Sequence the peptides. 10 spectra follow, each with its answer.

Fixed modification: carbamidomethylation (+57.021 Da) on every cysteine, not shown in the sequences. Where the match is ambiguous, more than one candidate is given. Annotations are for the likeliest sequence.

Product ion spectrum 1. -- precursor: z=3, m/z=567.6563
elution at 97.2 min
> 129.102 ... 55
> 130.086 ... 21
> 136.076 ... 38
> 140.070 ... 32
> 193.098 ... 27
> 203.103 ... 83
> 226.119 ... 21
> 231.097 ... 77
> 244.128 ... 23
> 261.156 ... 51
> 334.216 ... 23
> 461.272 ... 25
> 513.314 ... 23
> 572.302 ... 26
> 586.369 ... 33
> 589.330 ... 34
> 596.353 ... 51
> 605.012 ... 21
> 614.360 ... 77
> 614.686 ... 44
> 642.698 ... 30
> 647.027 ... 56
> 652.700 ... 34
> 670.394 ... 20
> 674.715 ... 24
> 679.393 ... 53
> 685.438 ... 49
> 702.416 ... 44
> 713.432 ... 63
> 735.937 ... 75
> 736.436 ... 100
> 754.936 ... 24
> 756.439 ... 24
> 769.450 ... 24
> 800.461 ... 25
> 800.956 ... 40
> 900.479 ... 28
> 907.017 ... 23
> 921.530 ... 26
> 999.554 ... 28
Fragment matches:
129.102 y1-H2O
130.086 y1-NH3
203.103 a2
231.097 b2
244.128 y2-NH3
261.156 y2
461.272 y4
572.302 y5-NH3
589.330 y5
670.394 y12-H2O++
679.393 y12++
702.416 y6
735.937 y13++
736.436 y13++ 13C
800.461 y14++
800.956 y14++ 13C
900.479 b8
999.554 b9
Putative peptide: TEIARLESVIQSLNK
Confidence: high
Competing matches: none found
Calculated monoisotopic mass: 1699.9468 Da; Explained intensity: 51%; Bonds covered: 8 of 14; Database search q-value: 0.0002; Precursor neutral mass: 1699.947 Da

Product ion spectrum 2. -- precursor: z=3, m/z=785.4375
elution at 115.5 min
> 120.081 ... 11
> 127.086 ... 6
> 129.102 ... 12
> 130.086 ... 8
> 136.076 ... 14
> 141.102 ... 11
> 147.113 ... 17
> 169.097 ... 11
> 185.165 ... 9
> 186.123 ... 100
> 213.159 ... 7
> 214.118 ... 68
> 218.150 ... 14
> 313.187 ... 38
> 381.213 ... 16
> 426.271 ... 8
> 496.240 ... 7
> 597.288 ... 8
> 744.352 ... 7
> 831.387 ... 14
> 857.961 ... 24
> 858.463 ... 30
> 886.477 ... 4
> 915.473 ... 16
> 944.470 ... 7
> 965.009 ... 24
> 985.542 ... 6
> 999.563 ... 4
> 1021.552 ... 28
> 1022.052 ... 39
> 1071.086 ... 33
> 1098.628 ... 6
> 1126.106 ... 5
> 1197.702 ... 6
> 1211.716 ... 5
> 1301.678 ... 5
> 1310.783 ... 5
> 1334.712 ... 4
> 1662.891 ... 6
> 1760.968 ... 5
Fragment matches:
120.081 Imm-F
129.102 y1-H2O
130.086 y1-NH3
136.076 Imm-Y
147.113 y1
185.165 internal-VL-CO
186.123 a2
213.159 internal-VL
214.118 b2
218.150 y2
313.187 b3
381.213 y3
426.271 b4
496.240 y4
597.288 y5
744.352 y6
831.387 y7
857.961 y15++
858.463 y15++ 13C
915.473 y16++
944.470 y8
965.009 y17++
1021.552 y18++
1022.052 y18++ 13C
1071.086 y19++
1301.678 y11
Putative peptide: NVVLVDGVRTPFLLSFTDYAK
Confidence: fairly high
Competing matches: none found
Calculated monoisotopic mass: 2353.2682 Da; Explained intensity: 87%; Bonds covered: 14 of 20; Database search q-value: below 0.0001; Precursor neutral mass: 2353.291 Da

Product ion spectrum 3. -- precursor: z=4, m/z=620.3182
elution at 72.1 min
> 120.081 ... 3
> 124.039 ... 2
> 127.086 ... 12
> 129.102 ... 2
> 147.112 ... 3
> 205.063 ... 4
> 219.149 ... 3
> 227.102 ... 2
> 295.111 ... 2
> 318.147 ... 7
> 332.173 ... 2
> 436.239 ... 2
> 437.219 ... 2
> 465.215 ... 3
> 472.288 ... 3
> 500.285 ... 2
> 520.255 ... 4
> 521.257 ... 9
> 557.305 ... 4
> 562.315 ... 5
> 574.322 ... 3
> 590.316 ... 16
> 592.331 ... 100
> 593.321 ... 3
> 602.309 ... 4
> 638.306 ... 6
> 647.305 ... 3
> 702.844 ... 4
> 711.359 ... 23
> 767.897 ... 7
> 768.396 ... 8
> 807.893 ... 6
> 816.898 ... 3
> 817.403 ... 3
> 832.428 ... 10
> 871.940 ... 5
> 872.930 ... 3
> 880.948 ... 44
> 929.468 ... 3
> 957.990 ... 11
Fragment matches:
120.081 Imm-F
129.102 y1-H2O
147.112 y1
318.147 b3
437.219 a4
465.215 b4
500.285 b5-CH4SO
557.305 b6-CH4SO
702.844 y12-NH3++
711.359 y12++
767.897 y13++
768.396 y13++ 13C
807.893 b15-NH3++
832.428 y14++
871.940 y15-H2O++
880.948 y15++
929.468 y16++
957.990 y17++
Putative peptide: LGM[Oxidation]FVGPPELPTGYRARTQEDK
Confidence: fairly high
Competing matches: none found
Calculated monoisotopic mass: 2477.2373 Da; Explained intensity: 43%; Bonds covered: 9 of 21; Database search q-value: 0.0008; Precursor neutral mass: 2477.244 Da

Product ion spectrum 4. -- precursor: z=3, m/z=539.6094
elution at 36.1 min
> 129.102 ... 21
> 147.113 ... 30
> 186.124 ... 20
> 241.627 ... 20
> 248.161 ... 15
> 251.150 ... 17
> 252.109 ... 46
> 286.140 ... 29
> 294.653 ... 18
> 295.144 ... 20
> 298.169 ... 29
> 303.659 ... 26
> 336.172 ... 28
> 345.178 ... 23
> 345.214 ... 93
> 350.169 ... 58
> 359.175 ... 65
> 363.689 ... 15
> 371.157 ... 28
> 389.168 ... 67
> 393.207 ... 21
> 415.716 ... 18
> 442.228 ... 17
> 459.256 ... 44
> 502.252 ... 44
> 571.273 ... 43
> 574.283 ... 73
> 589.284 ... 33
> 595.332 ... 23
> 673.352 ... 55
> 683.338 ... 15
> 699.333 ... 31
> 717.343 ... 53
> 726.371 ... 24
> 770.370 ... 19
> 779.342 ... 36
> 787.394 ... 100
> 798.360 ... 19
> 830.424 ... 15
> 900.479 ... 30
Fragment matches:
129.102 y1-H2O
147.113 y1
248.161 y2
251.150 internal-HL
252.109 b2
286.140 b5-H2O++
295.144 b5++
345.214 y3
350.169 b6-H2O++
359.175 b6++
371.157 b3-H2O
389.168 b3
415.716 b7++
442.228 y4-NH3
459.256 y4
502.252 b4
571.273 b5-H2O
574.283 y5
589.284 b5
673.352 y6
699.333 b6-H2O
717.343 b6
770.370 y7-NH3
787.394 y7
830.424 b7
900.479 y8
Putative peptide: NHHLSQLNVDNPTK
Confidence: high
Competing matches: none found
Calculated monoisotopic mass: 1615.8067 Da; Explained intensity: 77%; Bonds covered: 12 of 13; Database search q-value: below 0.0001; Precursor neutral mass: 1615.806 Da

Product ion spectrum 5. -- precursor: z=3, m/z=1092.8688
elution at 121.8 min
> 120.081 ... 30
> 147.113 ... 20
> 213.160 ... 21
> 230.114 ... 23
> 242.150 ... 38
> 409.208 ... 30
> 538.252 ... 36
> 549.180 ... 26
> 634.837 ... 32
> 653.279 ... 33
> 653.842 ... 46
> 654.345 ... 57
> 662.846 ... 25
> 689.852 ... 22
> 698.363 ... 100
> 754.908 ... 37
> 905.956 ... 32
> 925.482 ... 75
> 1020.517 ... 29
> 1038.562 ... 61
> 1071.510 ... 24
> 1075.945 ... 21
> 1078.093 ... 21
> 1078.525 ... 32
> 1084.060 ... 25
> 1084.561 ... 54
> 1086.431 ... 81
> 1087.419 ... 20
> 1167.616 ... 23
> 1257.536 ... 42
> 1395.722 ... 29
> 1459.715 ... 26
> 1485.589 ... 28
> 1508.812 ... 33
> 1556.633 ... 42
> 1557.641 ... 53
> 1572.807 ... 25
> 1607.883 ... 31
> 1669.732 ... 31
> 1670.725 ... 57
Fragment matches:
120.081 Imm-F
147.113 y1
213.160 internal-LV
230.114 internal-QT
242.150 internal-QL
409.208 y3
538.252 y4
549.180 internal-CCID
653.279 y5
653.842 b12-H2O++
654.345 b12-NH3++
662.846 b12++
689.852 b13-NH3++
698.363 b13++
754.908 b14++
925.482 b8
1038.562 b9
1086.431 y8
1395.722 b13
1485.589 y12
1508.812 b14
1556.633 y13
1557.641 y13 13C
1607.883 b15
1669.732 y14
1670.725 y14 13C
Putative peptide: DPDTRQLVLQTGALVLADNGICCIDEFDK
Confidence: fairly high
Competing matches: none found
Calculated monoisotopic mass: 3275.5802 Da; Explained intensity: 72%; Bonds covered: 13 of 28; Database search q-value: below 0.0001; Precursor neutral mass: 3275.585 Da

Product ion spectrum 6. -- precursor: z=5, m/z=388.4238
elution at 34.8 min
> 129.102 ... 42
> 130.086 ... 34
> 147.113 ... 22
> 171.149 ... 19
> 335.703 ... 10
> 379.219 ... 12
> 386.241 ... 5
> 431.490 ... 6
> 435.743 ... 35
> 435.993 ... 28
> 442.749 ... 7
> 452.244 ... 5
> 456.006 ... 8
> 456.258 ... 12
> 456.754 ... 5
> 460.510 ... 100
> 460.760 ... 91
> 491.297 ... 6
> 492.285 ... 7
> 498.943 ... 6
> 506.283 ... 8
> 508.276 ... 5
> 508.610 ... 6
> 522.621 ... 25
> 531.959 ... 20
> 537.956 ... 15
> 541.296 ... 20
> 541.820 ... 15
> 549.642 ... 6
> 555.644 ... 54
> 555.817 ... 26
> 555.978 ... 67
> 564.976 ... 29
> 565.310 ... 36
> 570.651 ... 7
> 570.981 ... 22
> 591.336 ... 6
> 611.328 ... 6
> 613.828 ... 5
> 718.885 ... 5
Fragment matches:
129.102 y1-H2O
130.086 y1-NH3
147.113 y1
171.149 a2
335.703 y7++
379.219 y8++
386.241 y4
491.297 b8++
555.817 b9++
591.336 b10++
Putative peptide: VVLRVREEEASGARPAAK
Confidence: fairly high
Competing matches: none found
Calculated monoisotopic mass: 1937.0807 Da; Explained intensity: 21%; Bonds covered: 6 of 17; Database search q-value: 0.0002; Precursor neutral mass: 1937.083 Da

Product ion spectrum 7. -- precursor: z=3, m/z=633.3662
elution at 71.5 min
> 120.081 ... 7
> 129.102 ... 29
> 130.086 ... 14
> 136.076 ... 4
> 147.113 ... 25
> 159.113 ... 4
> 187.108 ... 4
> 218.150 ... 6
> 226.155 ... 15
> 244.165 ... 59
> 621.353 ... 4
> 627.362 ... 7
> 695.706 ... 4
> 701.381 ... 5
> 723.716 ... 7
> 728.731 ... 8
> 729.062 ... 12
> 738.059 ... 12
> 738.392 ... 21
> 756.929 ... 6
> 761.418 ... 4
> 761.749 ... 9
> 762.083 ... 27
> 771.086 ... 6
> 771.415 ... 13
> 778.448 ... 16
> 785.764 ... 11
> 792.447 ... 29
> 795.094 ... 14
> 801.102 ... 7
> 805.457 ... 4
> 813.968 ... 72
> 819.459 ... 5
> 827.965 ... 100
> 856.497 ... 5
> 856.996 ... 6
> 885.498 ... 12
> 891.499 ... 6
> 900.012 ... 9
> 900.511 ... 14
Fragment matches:
129.102 y1-H2O
130.086 y1-NH3
147.113 y1
159.113 a2
187.108 b2
226.155 y2-H2O
244.165 y2
621.353 b11++
627.362 precursor-H2O+++
756.929 b14++
792.447 b15++
819.459 b16-NH3++
827.965 b16++
856.497 y16++
856.996 y16++ 13C
891.499 y17-NH3++
900.012 y17++
900.511 y17++ 13C
Putative peptide: VSSVVREQISRALSAAPK
Confidence: fairly high
Competing matches: none found
Calculated monoisotopic mass: 1897.0745 Da; Explained intensity: 55%; Bonds covered: 7 of 17; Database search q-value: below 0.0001; Precursor neutral mass: 1897.077 Da

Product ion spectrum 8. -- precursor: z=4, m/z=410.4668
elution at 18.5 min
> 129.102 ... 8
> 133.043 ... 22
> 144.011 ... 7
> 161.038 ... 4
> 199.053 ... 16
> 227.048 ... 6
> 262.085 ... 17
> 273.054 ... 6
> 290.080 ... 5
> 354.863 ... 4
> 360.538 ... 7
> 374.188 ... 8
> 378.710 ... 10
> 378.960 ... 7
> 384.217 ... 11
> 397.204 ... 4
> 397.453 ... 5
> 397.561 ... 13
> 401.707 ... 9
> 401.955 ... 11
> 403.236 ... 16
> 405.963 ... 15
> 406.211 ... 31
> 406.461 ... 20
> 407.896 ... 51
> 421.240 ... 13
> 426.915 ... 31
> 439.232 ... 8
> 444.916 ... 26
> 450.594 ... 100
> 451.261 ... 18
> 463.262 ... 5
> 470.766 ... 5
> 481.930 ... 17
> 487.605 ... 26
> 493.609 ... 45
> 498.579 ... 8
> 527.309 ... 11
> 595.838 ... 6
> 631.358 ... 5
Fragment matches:
129.102 y1-H2O
133.043 a1
262.085 a2
290.080 b2
403.236 y9+++
405.963 precursor-H2O++++
406.211 precursor-NH3++++
406.461 precursor-NH3++++ 13C
426.915 y10+++
450.594 y11+++
470.766 y7-NH3++
493.609 y12+++
527.309 y8-NH3++
595.838 y9-NH3++
631.358 y10-NH3++
Putative peptide: CEAAHLMRRNPRK
Confidence: fairly high
Competing matches: none found
Calculated monoisotopic mass: 1637.8355 Da; Explained intensity: 53%; Bonds covered: 4 of 12; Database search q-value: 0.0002; Precursor neutral mass: 1637.838 Da

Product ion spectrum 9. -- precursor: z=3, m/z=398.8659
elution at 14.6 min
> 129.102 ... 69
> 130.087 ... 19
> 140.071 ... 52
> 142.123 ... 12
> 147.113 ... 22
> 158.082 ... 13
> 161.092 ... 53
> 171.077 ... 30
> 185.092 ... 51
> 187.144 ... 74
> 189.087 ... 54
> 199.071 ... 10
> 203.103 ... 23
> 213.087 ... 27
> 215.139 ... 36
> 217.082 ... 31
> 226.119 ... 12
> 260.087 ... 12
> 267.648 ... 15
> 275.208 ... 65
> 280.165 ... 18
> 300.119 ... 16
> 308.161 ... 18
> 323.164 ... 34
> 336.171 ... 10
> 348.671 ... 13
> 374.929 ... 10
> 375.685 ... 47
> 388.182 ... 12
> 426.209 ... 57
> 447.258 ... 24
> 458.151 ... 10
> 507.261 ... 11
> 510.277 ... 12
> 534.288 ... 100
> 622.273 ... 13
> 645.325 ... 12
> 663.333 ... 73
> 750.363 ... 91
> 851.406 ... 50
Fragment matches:
129.102 y1-H2O
130.087 y1-NH3
147.113 y1
161.092 internal-TS-CO
171.077 internal-TS-H2O
187.144 internal-TI-CO
189.087 internal-TS
199.071 internal-SE-H2O
203.103 a2
213.087 b2-H2O
215.139 internal-TI
217.082 internal-SE
260.087 internal-SGD
267.648 y5++
275.208 y2
323.164 y6-H2O++
375.685 y7++
388.182 internal-SGDK
426.209 y8++
447.258 y4
534.288 y5
645.325 y6-H2O
663.333 y6
750.363 y7
851.406 y8
Putative peptide: ETITSESGDKK
Confidence: high
Competing matches: none found
Calculated monoisotopic mass: 1193.5776 Da; Explained intensity: 79%; Bonds covered: 7 of 10; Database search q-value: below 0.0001; Precursor neutral mass: 1193.576 Da

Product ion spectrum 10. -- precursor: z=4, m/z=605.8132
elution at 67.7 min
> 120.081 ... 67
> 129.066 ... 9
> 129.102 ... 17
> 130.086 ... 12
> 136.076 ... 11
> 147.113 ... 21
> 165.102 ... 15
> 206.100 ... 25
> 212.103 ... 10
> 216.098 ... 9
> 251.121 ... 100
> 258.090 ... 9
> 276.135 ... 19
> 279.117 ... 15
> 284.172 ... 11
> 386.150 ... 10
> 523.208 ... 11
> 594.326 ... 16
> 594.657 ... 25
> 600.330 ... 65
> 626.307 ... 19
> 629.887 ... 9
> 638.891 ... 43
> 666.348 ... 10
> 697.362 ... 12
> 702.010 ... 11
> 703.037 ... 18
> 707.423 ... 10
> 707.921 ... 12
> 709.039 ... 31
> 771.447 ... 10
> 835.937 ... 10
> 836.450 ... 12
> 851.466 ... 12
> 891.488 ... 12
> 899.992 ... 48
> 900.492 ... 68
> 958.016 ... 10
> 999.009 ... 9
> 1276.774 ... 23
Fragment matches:
120.081 Imm-F
129.102 y1-H2O
130.086 y1-NH3
147.113 y1
212.103 internal-NP
216.098 internal-TN
251.121 a2
258.090 internal-PC
276.135 internal-FQ
279.117 b2
284.172 y2
386.150 internal-PCQ
523.208 internal-PCQH
600.330 y15+++
629.887 y11-H2O++
638.891 y11++
707.423 y12++
707.921 y12++ 13C
771.447 y13++
851.466 y14++
899.992 y15++
900.492 y15++ 13C
1276.774 y11
Putative peptide: MFQTNPCQHPIVVLRDVTHK
Confidence: fairly high
Competing matches: none found
Calculated monoisotopic mass: 2419.2253 Da; Explained intensity: 71%; Bonds covered: 8 of 19; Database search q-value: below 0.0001; Precursor neutral mass: 2419.224 Da

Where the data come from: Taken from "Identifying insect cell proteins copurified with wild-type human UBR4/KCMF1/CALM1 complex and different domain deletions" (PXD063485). The sample material stems from Trichoplusia ni. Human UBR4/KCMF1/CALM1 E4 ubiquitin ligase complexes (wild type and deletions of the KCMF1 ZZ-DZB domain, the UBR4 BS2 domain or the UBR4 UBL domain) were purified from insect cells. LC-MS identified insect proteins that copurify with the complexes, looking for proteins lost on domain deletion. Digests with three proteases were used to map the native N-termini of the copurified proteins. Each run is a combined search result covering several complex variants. The sample was digested using trypsin. The fragmentation method was HCD, and the measurements were made on Orbitrap Exploris 480.